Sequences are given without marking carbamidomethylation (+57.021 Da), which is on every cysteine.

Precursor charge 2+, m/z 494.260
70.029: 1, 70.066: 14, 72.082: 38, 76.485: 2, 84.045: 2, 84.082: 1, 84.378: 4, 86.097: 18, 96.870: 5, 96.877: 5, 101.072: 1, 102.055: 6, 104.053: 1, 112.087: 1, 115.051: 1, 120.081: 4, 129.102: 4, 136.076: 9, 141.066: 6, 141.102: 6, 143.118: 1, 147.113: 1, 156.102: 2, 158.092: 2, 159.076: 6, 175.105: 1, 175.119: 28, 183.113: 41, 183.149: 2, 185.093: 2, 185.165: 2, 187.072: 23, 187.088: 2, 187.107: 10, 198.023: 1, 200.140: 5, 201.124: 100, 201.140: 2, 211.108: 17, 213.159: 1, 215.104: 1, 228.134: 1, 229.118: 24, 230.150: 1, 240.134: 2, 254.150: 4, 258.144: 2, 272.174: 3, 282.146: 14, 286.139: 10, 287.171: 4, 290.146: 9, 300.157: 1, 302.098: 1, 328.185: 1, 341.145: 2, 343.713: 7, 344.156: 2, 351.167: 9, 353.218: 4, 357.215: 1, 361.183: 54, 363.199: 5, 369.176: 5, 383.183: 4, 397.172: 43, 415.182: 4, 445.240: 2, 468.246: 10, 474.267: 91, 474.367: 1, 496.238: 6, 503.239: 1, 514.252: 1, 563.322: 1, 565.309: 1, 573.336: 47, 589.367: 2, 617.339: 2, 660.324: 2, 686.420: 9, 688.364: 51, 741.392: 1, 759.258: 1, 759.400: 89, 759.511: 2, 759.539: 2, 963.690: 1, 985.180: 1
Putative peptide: EVADVIADR
P(correct): 99%
Modified residues: none
Molecular formula: C41H70N12O16
Explained intensity: 76%
Bond coverage: 7 of 8
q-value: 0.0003
Measured neutral mass: 986.505 Da
Ions assigned: V immonium = 72.082; E-H2O immonium = 84.045; L/I immonium = 86.097; a1 = 102.055; R-NH3 immonium = 112.087; y1-NH3 = 158.092; internal AD-CO = 159.076; y1 = 175.119; internal VI-CO = 185.165; internal AD = 187.072; internal DV-CO = 187.107; a2 = 201.124; b2-H2O = 211.108; internal VI = 213.159; internal DV = 215.104; b2 = 229.118; b3-H2O = 282.146; internal VAD = 286.139; y5++ = 287.171; y2 = 290.146; b3 = 300.157; internal DVI = 328.185; y3-NH3 = 344.156; y3 = 361.183; b4-H2O = 397.172; b4 = 415.182; y4 = 474.267; b5-H2O = 496.238; b5 = 514.252; y5 = 573.336; y6 = 688.364; y7-H2O = 741.392; y7 = 759.400

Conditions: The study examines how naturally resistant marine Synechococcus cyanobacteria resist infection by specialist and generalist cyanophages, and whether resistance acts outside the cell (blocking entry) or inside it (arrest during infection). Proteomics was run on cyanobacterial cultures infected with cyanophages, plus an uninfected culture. Sample details: organism: Synechococcus; treatment: cyanophage infection. enzyme=trypsin. Fragmentation: HCD; instrument: Q Exactive.